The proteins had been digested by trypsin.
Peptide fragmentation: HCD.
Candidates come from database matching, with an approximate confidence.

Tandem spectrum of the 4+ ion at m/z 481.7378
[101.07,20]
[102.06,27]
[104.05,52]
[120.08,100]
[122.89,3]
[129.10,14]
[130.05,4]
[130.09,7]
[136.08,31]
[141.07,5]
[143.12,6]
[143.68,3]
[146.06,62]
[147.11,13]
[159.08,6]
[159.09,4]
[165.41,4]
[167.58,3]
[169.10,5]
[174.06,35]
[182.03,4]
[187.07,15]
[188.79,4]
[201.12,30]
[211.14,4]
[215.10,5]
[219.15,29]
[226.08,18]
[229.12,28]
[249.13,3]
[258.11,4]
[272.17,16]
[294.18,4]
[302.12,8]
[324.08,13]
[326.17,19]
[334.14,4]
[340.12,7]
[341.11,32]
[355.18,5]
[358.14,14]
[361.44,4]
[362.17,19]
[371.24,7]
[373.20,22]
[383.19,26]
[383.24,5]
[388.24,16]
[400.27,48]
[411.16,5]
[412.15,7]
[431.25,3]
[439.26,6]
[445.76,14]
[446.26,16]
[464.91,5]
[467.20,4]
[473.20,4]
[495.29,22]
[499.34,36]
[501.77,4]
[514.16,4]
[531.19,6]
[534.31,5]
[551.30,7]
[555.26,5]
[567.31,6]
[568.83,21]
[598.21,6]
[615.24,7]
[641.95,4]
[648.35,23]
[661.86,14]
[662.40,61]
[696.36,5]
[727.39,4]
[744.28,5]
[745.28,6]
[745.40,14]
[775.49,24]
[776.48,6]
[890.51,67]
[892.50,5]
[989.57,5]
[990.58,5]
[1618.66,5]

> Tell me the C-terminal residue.
Lysine [K].

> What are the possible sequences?
[Acetyl]-MQNDAGEFVDLYVPRK
Match probability: 99%

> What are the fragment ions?
- 101.07: immonium Q
- 102.06: immonium E
- 104.05: immonium M
- 120.08: immonium F
- 129.10: y1-H2O
- 130.09: y1-NH3
- 136.08: immonium Y
- 146.06: a1
- 147.11: y1
- 159.08: internal DA-CO
- 174.06: b1
- 187.07: internal DA
- 201.12: internal DL-CO
- 215.10: internal VD
- 229.12: internal DL
- 258.11: internal AGE
- 302.12: b2
- 334.14: internal GEF
- 358.14: internal QND
- 362.17: internal FVD
- 383.24: y3-NH3
- 388.24: y6^2+
- 400.27: y3
- 445.76: y7^2+
- 446.26: y7^2+ 13C
- 495.29: y8^2+
- 499.34: y4
- 514.16: b4-NH3
- 531.19: b4
- 568.83: y9^2+
- 661.86: y11^2+
- 662.40: y5
- 775.49: y6
- 890.51: y7
- 989.57: y8
Likely interfering peptide: DPLLQEPPAWFK, charge 3, m/z 480.92; its peaks: y2 294.18, b3 326.17, b4 439.26, y4 551.30, b5 567.31, y5 648.35, b6 696.36, y6 745.40